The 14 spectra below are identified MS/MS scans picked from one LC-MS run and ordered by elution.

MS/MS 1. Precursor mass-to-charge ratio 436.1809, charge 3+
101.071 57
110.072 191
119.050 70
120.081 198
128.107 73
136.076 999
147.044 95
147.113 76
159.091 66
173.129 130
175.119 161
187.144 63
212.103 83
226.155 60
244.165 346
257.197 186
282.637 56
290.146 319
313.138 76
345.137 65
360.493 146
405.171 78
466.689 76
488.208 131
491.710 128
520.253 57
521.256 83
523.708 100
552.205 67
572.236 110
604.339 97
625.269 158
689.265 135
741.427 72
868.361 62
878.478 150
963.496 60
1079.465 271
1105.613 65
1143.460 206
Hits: {"YPNGWHM[Oxidation]DDR": "99%"}
Modifications: oxidation on M7; Formula: C56H75N17O18S; Calculated mass: 1305.5197 Da; Cleavages seen: 8 of 9
Fragment ions:
101.071 57 n/a
110.072 191 Imm-H
119.050 70 n/a
120.081 198 n/a
128.107 73 n/a
136.076 999 Imm-Y
147.044 95 n/a
147.113 76 n/a
159.091 66 Imm-W
173.129 130 n/a
175.119 161 y1
187.144 63 n/a
212.103 83 int PN
226.155 60 n/a
244.165 346 n/a
257.197 186 n/a
282.637 56 n/a
290.146 319 y2
313.138 76 y5-CH4SO++
345.137 65 y5++
360.493 146 n/a
405.171 78 y3
466.689 76 y7++
488.208 131 y4-CH4SO
491.710 128 y8-CH4SO++
520.253 57 n/a
521.256 83 n/a
523.708 100 y8++
552.205 67 y4
572.236 110 y9++
604.339 97 n/a
625.269 158 y5-CH4SO
689.265 135 y5
741.427 72 n/a
868.361 62 n/a
878.478 150 n/a
963.496 60 n/a
1079.465 271 y9-CH4SO
1105.613 65 n/a
1143.460 206 y9

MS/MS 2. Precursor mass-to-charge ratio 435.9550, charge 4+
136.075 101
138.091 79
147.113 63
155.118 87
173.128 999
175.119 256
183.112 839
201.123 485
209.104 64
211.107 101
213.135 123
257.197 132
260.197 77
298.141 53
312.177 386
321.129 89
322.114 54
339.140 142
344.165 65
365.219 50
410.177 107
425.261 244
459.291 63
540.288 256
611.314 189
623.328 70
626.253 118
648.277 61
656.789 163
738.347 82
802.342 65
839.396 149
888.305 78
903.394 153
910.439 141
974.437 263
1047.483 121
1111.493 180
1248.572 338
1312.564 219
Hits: {"EVSLSNHATDM[Oxidation]DIHR": "99%"}
Modifications: oxidation on M11; Formula: C70H113N23O27S; Calculated mass: 1739.7897 Da; Cleavages seen: 10 of 14
Fragment ions:
136.075 101 n/a
138.091 79 n/a
147.113 63 n/a
155.118 87 n/a
173.128 999 n/a
175.119 256 y1
183.112 839 n/a
201.123 485 a2
209.104 64 int HA
211.107 101 b2-H2O
213.135 123 y3++
257.197 132 n/a
260.197 77 n/a
298.141 53 b3-H2O
312.177 386 y2
321.129 89 int SNH-H2O
322.114 54 n/a
339.140 142 int SNH
344.165 65 y5++
365.219 50 n/a
410.177 107 int SNHA
425.261 244 y3
459.291 63 n/a
540.288 256 y4
611.314 189 n/a
623.328 70 y5-CH4SO
626.253 118 n/a
648.277 61 y11-NH3++
656.789 163 y11++
738.347 82 y6-CH4SO
802.342 65 y6
839.396 149 y7-CH4SO
888.305 78 n/a
903.394 153 y7
910.439 141 y8-CH4SO
974.437 263 y8
1047.483 121 n/a
1111.493 180 y9
1248.572 338 y11-CH4SO
1312.564 219 y11

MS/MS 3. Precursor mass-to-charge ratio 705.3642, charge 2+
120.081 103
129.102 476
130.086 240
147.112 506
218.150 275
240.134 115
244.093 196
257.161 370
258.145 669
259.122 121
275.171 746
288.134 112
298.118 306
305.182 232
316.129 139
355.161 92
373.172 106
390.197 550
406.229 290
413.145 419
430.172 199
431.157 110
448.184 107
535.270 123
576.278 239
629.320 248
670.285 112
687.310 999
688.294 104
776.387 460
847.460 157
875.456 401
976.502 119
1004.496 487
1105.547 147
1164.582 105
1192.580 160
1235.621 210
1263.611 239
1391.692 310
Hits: {"RNNLMFVETSAK": "99%"}
Modifications: none; Formula: C60H100N18O19S; Calculated mass: 1408.7133 Da; Cleavages seen: 7 of 11
Fragment ions:
120.081 103 Imm-F
129.102 476 y1-H2O
130.086 240 y1-NH3
147.112 506 y1
218.150 275 y2
240.134 115 n/a
244.093 196 n/a
257.161 370 n/a
258.145 669 n/a
259.122 121 n/a
275.171 746 n/a
288.134 112 n/a
298.118 306 n/a
305.182 232 y3
316.129 139 n/a
355.161 92 n/a
373.172 106 n/a
390.197 550 n/a
406.229 290 y4
413.145 419 n/a
430.172 199 n/a
431.157 110 n/a
448.184 107 n/a
535.270 123 y5
576.278 239 n/a
629.320 248 b5
670.285 112 n/a
687.310 999 n/a
688.294 104 n/a
776.387 460 b6
847.460 157 a7
875.456 401 b7
976.502 119 a8
1004.496 487 b8
1105.547 147 b9
1164.582 105 a10
1192.580 160 b10
1235.621 210 a11
1263.611 239 b11
1391.692 310 n/a

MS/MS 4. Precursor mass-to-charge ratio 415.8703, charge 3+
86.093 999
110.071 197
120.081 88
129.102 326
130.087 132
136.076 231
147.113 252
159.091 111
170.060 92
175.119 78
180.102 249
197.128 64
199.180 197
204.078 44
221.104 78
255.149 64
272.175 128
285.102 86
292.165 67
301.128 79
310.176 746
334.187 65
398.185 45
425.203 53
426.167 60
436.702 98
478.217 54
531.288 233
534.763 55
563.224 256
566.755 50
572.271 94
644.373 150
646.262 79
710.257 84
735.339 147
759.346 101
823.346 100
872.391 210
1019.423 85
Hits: {"ILM[Oxidation]HYFDYK": "99%"}
Modifications: oxidation on M3; Formula: C60H84N12O15S; Calculated mass: 1244.5900 Da; Cleavages seen: 8 of 8
Fragment ions:
86.093 999 n/a
110.071 197 Imm-H
120.081 88 Imm-F
129.102 326 y1-H2O
130.087 132 y1-NH3
136.076 231 Imm-Y
147.113 252 y1
159.091 111 n/a
170.060 92 n/a
175.119 78 n/a
180.102 249 n/a
197.128 64 n/a
199.180 197 a2
204.078 44 n/a
221.104 78 n/a
255.149 64 n/a
272.175 128 n/a
285.102 86 int M[Oxidation]H
292.165 67 y2-H2O
301.128 79 int HY
310.176 746 y2
334.187 65 n/a
398.185 45 int LM[Oxidation]H
425.203 53 y3
426.167 60 int YFD
436.702 98 y6++
478.217 54 n/a
531.288 233 n/a
534.763 55 y8-CH4SO++
563.224 256 int HYFD
566.755 50 y8++
572.271 94 y4
644.373 150 n/a
646.262 79 n/a
710.257 84 n/a
735.339 147 y5
759.346 101 n/a
823.346 100 n/a
872.391 210 y6
1019.423 85 y7

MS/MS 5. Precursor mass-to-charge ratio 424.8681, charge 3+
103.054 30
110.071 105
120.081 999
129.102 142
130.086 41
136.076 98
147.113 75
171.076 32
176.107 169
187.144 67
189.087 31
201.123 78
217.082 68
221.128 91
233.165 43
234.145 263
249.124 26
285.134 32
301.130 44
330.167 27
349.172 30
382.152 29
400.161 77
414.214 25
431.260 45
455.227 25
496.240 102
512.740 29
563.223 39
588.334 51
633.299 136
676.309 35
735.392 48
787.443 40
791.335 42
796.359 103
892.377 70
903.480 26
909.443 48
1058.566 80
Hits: {"FTDLYHFDSK": "99%"}
Modifications: none; Formula: C60H81N13O18; Calculated mass: 1271.5823 Da; Cleavages seen: 8 of 9
Fragment ions:
103.054 30 n/a
110.071 105 Imm-H
120.081 999 Imm-F
129.102 142 y1-H2O
130.086 41 y1-NH3
136.076 98 Imm-Y
147.113 75 y1
171.076 32 n/a
176.107 169 n/a
187.144 67 n/a
189.087 31 int TD-CO
201.123 78 n/a
217.082 68 int TD
221.128 91 a2
233.165 43 n/a
234.145 263 y2
249.124 26 b2
285.134 32 int HF
301.130 44 int YH
330.167 27 int TDL
349.172 30 y3
382.152 29 n/a
400.161 77 int HFD
414.214 25 int LYH
431.260 45 n/a
455.227 25 y7++
496.240 102 y4
512.740 29 y8++
563.223 39 int YHFD
588.334 51 n/a
633.299 136 y5
676.309 35 n/a
735.392 48 n/a
787.443 40 n/a
791.335 42 n/a
796.359 103 y6
892.377 70 n/a
903.480 26 n/a
909.443 48 y7
1058.566 80 n/a

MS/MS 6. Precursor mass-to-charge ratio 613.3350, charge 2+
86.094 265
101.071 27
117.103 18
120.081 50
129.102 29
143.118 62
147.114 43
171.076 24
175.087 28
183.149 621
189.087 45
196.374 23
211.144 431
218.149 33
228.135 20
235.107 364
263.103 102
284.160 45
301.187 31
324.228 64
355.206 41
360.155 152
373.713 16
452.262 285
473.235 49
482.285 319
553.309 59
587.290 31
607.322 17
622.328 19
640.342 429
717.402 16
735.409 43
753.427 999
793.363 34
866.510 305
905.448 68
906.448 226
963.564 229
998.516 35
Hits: {"DFPIISTPHAK": "99%"}
Modifications: none; Formula: C57H88N14O16; Calculated mass: 1224.6503 Da; Cleavages seen: 9 of 10
Fragment ions:
86.094 265 Imm-L/I
101.071 27 n/a
117.103 18 n/a
120.081 50 Imm-F
129.102 29 y1-H2O
143.118 62 n/a
147.114 43 y1
171.076 24 int ST-H2O
175.087 28 n/a
183.149 621 int PI-CO
189.087 45 int ST
196.374 23 n/a
211.144 431 int PI
218.149 33 y2
228.135 20 n/a
235.107 364 a2
263.103 102 b2
284.160 45 n/a
301.187 31 n/a
324.228 64 int PII
355.206 41 y3
360.155 152 b3
373.713 16 n/a
452.262 285 y4
473.235 49 b4
482.285 319 y9++
553.309 59 y5
587.290 31 n/a
607.322 17 n/a
622.328 19 y6-H2O
640.342 429 y6
717.402 16 n/a
735.409 43 y7-H2O
753.427 999 y7
793.363 34 n/a
866.510 305 y8
905.448 68 n/a
906.448 226 n/a
963.564 229 y9
998.516 35 n/a

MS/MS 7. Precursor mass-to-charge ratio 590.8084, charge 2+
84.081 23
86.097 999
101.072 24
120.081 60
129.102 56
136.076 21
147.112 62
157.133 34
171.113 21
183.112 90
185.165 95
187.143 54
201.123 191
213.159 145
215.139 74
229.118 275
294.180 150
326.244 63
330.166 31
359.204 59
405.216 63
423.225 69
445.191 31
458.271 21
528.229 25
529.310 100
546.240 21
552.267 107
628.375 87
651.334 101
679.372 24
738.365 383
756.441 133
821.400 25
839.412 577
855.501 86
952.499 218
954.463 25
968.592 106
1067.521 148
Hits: {"LDITSVEEFK": "99%"}
Modifications: none; Formula: C53H85N11O19; Calculated mass: 1179.6023 Da; Cleavages seen: 9 of 9
Fragment ions:
84.081 23 Imm-K-NH3
86.097 999 Imm-L/I
101.072 24 n/a
120.081 60 Imm-F
129.102 56 y1-H2O
136.076 21 n/a
147.112 62 y1
157.133 34 n/a
171.113 21 n/a
183.112 90 n/a
185.165 95 n/a
187.143 54 int IT-CO
201.123 191 a2
213.159 145 n/a
215.139 74 int IT
229.118 275 b2
294.180 150 y2
326.244 63 n/a
330.166 31 int DIT
359.204 59 n/a
405.216 63 y3-H2O
423.225 69 y3
445.191 31 int SVEE
458.271 21 n/a
528.229 25 n/a
529.310 100 n/a
546.240 21 n/a
552.267 107 y4
628.375 87 n/a
651.334 101 y5
679.372 24 n/a
738.365 383 y6
756.441 133 n/a
821.400 25 y7-H2O
839.412 577 y7
855.501 86 n/a
952.499 218 y8
954.463 25 n/a
968.592 106 n/a
1067.521 148 y9
Likely interfering peptide: IVLVQVAVPSR (2+, m/z 590.87): b2 (213.159) | b3 (326.244) | y3 (359.204) | y4 (458.271) | y5 (529.310) | y6 (628.375) | y8 (855.501) | y9 (968.592)

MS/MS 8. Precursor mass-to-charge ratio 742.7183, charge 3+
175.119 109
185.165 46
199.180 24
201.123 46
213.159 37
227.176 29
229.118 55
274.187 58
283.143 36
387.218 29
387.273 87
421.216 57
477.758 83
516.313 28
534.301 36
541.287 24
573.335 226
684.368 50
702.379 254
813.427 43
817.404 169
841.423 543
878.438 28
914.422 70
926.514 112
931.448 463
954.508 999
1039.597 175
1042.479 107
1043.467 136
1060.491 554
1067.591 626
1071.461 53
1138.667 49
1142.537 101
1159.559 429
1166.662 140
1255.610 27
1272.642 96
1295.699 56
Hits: {"MVRPEEVLIVENDEGEIVR": "99%"}
Modifications: none; Formula: C95H160N26O33S; Calculated mass: 2225.1362 Da; Cleavages seen: 13 of 18
Fragment ions:
175.119 109 y1
185.165 46 int VL-CO
199.180 24 int LI-CO
201.123 46 int EV-CO
213.159 37 int VL
227.176 29 int LI
229.118 55 int EV
274.187 58 y2
283.143 36 n/a
387.218 29 b3
387.273 87 y3
421.216 57 b7++
477.758 83 b8++
516.313 28 y4
534.301 36 b9++
541.287 24 n/a
573.335 226 y5
684.368 50 y6-H2O
702.379 254 y6
813.427 43 a7
817.404 169 y7
841.423 543 b7
878.438 28 n/a
914.422 70 y8-NH3
926.514 112 a8
931.448 463 y8
954.508 999 b8
1039.597 175 a9
1042.479 107 y9-H2O
1043.467 136 y9-NH3
1060.491 554 y9
1067.591 626 b9
1071.461 53 n/a
1138.667 49 a10
1142.537 101 y10-NH3
1159.559 429 y10
1166.662 140 b10
1255.610 27 y11-NH3
1272.642 96 y11
1295.699 56 b11

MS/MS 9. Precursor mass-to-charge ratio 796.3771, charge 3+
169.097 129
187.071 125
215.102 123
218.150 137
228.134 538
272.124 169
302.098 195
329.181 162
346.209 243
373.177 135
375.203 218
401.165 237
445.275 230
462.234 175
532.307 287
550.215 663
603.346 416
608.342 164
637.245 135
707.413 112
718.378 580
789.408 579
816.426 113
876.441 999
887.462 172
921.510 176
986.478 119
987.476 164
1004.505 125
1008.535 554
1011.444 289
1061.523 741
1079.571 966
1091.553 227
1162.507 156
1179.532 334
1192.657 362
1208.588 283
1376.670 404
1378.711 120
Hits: {"INFSPSSYDPAFGQSADASVQAK": "99%"}
Modifications: none; Formula: C105H155N27O37; Calculated mass: 2386.1077 Da; Cleavages seen: 15 of 22
Fragment ions:
169.097 129 int PA
187.071 125 int AD
215.102 123 n/a
218.150 137 y2
228.134 538 b2
272.124 169 n/a
302.098 195 n/a
329.181 162 y3-NH3
346.209 243 y3
373.177 135 n/a
375.203 218 b3
401.165 237 n/a
445.275 230 y4
462.234 175 b4
532.307 287 y5
550.215 663 int PSSYD
603.346 416 y6
608.342 164 n/a
637.245 135 n/a
707.413 112 n/a
718.378 580 y7
789.408 579 y8
816.426 113 n/a
876.441 999 y9
887.462 172 n/a
921.510 176 n/a
986.478 119 y10-H2O
987.476 164 y10-NH3
1004.505 125 y10
1008.535 554 n/a
1011.444 289 b9
1061.523 741 y11
1079.571 966 n/a
1091.553 227 n/a
1162.507 156 b11-NH3
1179.532 334 b11
1192.657 362 n/a
1208.588 283 y12
1376.670 404 y14
1378.711 120 n/a
Likely interfering peptide: VDGEIASDVVYNAIK (2+, m/z 796.91): b2 (215.102) | b3 (272.124) | b4 (401.165) | y5 (608.342) | y9 (1008.535) | y10 (1079.571) | y11 (1192.657) | y13 (1378.711)

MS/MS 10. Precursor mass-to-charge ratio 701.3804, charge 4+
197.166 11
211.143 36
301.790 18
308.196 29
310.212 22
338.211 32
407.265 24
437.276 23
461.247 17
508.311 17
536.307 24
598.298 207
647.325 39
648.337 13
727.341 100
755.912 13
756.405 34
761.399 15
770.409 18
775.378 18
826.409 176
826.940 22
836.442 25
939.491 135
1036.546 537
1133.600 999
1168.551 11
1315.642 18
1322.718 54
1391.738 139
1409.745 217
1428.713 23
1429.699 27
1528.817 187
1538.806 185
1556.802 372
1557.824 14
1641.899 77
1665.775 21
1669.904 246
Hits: {"KINGATNRPELGASFIPPLVEPYYR": "90%"}
Modifications: none; Formula: C129H200N34O36; Calculated mass: 2801.4864 Da; Cleavages seen: 8 of 24
Fragment ions:
197.166 11 n/a
211.143 36 int IP
301.790 18 n/a
308.196 29 int IPP
310.212 22 int PLV
338.211 32 n/a
407.265 24 int PPLV
437.276 23 n/a
461.247 17 y7-H2O++
508.311 17 n/a
536.307 24 int PPLVE
598.298 207 y4
647.325 39 n/a
648.337 13 n/a
727.341 100 y5
755.912 13 n/a
756.405 34 n/a
761.399 15 n/a
770.409 18 n/a
775.378 18 n/a
826.409 176 y6
826.940 22 b16-NH3++
836.442 25 n/a
939.491 135 y7
1036.546 537 y8
1133.600 999 y9
1168.551 11 n/a
1315.642 18 n/a
1322.718 54 b13
1391.738 139 b14-H2O
1409.745 217 b14
1428.713 23 n/a
1429.699 27 n/a
1528.817 187 n/a
1538.806 185 b15-H2O
1556.802 372 n/a
1557.824 14 n/a
1641.899 77 a16
1665.775 21 n/a
1669.904 246 b16

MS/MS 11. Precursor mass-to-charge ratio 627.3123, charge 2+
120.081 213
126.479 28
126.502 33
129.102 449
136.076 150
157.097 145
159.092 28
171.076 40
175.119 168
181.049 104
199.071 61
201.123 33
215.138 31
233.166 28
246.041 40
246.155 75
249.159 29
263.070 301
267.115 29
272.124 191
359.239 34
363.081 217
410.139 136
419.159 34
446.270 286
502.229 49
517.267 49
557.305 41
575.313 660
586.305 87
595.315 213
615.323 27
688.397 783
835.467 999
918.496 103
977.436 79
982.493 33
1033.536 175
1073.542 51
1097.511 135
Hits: {"GVDM[Oxidation]FIESLAR": "99%"}
Modifications: oxidation on M4; Formula: C54H88N14O18S; Calculated mass: 1252.6122 Da; Cleavages seen: 9 of 10
Fragment ions:
120.081 213 Imm-F
126.479 28 n/a
126.502 33 n/a
129.102 449 a2
136.076 150 n/a
157.097 145 b2
159.092 28 n/a
171.076 40 n/a
175.119 168 y1
181.049 104 n/a
199.071 61 n/a
201.123 33 int SL
215.138 31 n/a
233.166 28 n/a
246.041 40 n/a
246.155 75 y2
249.159 29 n/a
263.070 301 int DM[Oxidation]
267.115 29 n/a
272.124 191 b3
359.239 34 y3
363.081 217 n/a
410.139 136 int DM[Oxidation]F
419.159 34 b4
446.270 286 y4
502.229 49 b5-CH4SO
517.267 49 n/a
557.305 41 y5-H2O
575.313 660 y5
586.305 87 n/a
595.315 213 precursor-CH4SO++
615.323 27 n/a
688.397 783 y6
835.467 999 y7
918.496 103 y8-CH4SO
977.436 79 n/a
982.493 33 y8
1033.536 175 n/a
1073.542 51 n/a
1097.511 135 y9

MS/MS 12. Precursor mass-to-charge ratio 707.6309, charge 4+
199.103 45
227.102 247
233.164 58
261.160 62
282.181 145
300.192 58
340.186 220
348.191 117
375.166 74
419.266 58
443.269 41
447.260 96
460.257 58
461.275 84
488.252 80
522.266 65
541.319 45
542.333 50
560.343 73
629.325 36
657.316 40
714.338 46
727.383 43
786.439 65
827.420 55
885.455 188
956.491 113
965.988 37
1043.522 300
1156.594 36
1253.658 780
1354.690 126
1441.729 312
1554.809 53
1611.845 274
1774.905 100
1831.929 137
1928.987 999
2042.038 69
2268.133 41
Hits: {"VSLFIPELPGYGISTPISAGTGEHTKR": "99%"}
Modifications: none; Formula: C128H203N33O39; Calculated mass: 2826.4916 Da; Cleavages seen: 18 of 26
Fragment ions:
199.103 45 n/a
227.102 247 int PE
233.164 58 int LF-CO
261.160 62 int LF
282.181 145 b3-H2O
300.192 58 b3
340.186 220 int IPE
348.191 117 int SLF
375.166 74 int PGYG
419.266 58 a4
443.269 41 n/a
447.260 96 b4
460.257 58 n/a
461.275 84 int SLFI
488.252 80 int PGYGI
522.266 65 y10++
541.319 45 y4
542.333 50 b5-H2O
560.343 73 b5
629.325 36 n/a
657.316 40 n/a
714.338 46 n/a
727.383 43 y6
786.439 65 b7
827.420 55 n/a
885.455 188 y8
956.491 113 y9
965.988 37 n/a
1043.522 300 y10
1156.594 36 y11
1253.658 780 y12
1354.690 126 y13
1441.729 312 y14
1554.809 53 y15
1611.845 274 y16
1774.905 100 y17
1831.929 137 y18
1928.987 999 y19
2042.038 69 y20
2268.133 41 y22

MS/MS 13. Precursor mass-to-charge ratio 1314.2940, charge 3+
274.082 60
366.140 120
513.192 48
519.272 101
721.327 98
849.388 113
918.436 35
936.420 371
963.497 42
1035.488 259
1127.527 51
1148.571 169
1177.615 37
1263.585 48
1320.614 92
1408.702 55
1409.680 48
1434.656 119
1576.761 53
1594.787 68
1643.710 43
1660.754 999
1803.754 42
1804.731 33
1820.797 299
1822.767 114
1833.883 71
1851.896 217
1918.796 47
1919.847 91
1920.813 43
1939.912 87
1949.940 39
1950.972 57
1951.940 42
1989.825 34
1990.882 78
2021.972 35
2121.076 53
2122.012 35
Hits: {"GSEC[Carbamidomethyl]IQTITHPAISVWAVAVC[Carbamidomethyl]PENGDIVSGASDNMVR": "90%"}
Modifications: carbamidomethylation on C4 and carbamidomethylation on C21; Formula: C166H266N48O57S3; Calculated mass: 3939.8554 Da; Cleavages seen: 17 of 36
Fragment ions:
274.082 60 n/a
366.140 120 n/a
513.192 48 int PENGD
519.272 101 y4
721.327 98 y6
849.388 113 y8
918.436 35 n/a
936.420 371 y9
963.497 42 n/a
1035.488 259 y10
1127.527 51 b10
1148.571 169 y11
1177.615 37 n/a
1263.585 48 y12
1320.614 92 y13
1408.702 55 b13
1409.680 48 n/a
1434.656 119 y14
1576.761 53 b15-H2O
1594.787 68 b15
1643.710 43 y16-NH3
1660.754 999 y16
1803.754 42 y17-NH3
1804.731 33 n/a
1820.797 299 y17
1822.767 114 n/a
1833.883 71 b17-H2O
1851.896 217 b17
1918.796 47 n/a
1919.847 91 y18
1920.813 43 n/a
1939.912 87 n/a
1949.940 39 n/a
1950.972 57 b18
1951.940 42 n/a
1989.825 34 n/a
1990.882 78 y19
2021.972 35 b19
2121.076 53 b20
2122.012 35 n/a

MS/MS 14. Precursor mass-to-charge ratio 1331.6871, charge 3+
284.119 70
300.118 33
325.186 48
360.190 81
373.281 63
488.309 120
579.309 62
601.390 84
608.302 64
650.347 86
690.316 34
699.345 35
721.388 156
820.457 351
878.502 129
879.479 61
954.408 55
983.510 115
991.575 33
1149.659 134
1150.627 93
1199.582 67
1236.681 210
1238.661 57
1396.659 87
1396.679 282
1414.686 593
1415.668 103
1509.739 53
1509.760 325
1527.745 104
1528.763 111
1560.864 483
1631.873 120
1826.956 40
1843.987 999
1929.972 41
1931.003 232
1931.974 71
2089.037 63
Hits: {"SPSPPLAAVYTDNTLYTISASPDAPNLSGTINYLDLLK": "99%"}
Modifications: none; Formula: C180H282N42O60; Calculated mass: 3992.0306 Da; Cleavages seen: 19 of 37
Fragment ions:
284.119 70 n/a
300.118 33 int SPD
325.186 48 int PNL
360.190 81 n/a
373.281 63 y3
488.309 120 y4
579.309 62 b6
601.390 84 y5
608.302 64 int PDAPNL
650.347 86 b7
690.316 34 n/a
699.345 35 n/a
721.388 156 b8
820.457 351 b9
878.502 129 y7
879.479 61 n/a
954.408 55 n/a
983.510 115 b10
991.575 33 y8
1149.659 134 y10
1150.627 93 n/a
1199.582 67 b12
1236.681 210 y11
1238.661 57 n/a
1396.659 87 n/a
1396.679 282 b14-H2O
1414.686 593 b14
1415.668 103 n/a
1509.739 53 n/a
1509.760 325 b15-H2O
1527.745 104 b15
1528.763 111 n/a
1560.864 483 y14
1631.873 120 y15
1826.956 40 y17-NH3
1843.987 999 y17
1929.972 41 n/a
1931.003 232 y18
1931.974 71 n/a
2089.037 63 n/a

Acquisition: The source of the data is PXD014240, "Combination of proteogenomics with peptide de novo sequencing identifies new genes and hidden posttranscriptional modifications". The sample was taken from Sordaria macrospora. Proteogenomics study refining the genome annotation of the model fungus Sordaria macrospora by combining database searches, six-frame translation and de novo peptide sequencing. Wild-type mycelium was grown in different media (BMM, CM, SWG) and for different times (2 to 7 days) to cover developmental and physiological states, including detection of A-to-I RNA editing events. Experimental condition: strain: R19027 (wild type); genotype: wild type; genome: PRJNA391581; material: mycelium; time: 7 days; medium: BMM liquid medium; method: trypsin digestion, pH 8. Enzyme used for proteolysis: trypsin.